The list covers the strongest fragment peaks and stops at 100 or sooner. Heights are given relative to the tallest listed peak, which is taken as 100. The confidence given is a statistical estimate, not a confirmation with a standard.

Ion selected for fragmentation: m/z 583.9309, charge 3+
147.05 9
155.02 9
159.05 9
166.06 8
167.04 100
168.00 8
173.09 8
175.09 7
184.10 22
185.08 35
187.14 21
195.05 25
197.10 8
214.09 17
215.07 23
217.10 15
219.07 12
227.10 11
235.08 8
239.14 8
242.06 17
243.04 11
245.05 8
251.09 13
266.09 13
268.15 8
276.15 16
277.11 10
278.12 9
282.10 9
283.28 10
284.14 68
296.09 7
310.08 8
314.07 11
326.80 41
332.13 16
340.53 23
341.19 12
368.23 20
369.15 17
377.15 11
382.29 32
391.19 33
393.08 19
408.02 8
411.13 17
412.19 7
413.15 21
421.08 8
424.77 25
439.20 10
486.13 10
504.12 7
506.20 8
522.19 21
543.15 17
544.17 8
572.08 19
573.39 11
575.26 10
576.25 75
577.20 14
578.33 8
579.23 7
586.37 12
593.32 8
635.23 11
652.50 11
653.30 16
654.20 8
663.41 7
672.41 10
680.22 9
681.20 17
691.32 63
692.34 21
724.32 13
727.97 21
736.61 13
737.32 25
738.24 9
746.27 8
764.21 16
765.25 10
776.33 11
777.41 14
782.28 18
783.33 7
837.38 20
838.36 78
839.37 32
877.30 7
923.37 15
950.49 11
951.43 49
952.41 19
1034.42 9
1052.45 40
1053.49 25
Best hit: QMEDGHTLFDYEVR(+10)
How sure: very strong
Modified residues: a heavy SILAC label on R14; Monoisotopic mass: 1748.7704 Da; Precursor mass error: +0.3 ppm; Explained intensity: 43%; Backbone bonds with an ion: 10 of 13; Protein: E3 ubiquitin-protein ligase UHRF1 (UHRF1, Q96T88); Residues: 51-64; Protein's organism: Homo sapiens
Explained peaks: y1 at 185.08, y2 at 284.14, y3 at 413.15, y4 at 576.25, y5 at 691.32, y6 at 838.36, y7 at 951.43, y8 at 1052.45, y12^2+ at 746.27, b4 at 504.12, y1-18 at 167.04, b2-18 at 242.06, b4-18 at 486.13, b5-18 at 543.15, b6-18 at 680.22, b7-18^2+ or y9-18^3+ at 391.19, b6-17 or y11^2+ at 681.20, y4 13C at 577.20, y5 13C at 692.34, y6 13C at 839.37, y7 13C at 952.41, y8 13C at 1053.49

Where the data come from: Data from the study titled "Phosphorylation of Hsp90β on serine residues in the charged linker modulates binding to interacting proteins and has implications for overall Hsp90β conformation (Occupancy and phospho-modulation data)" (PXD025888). Source species: Homo sapiens. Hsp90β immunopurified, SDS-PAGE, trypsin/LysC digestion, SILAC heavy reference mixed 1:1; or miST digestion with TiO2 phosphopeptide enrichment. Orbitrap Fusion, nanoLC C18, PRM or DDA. Instrument | Orbitrap Fusion. Fragment masses are of low resolution, good to about 0.5 m/z.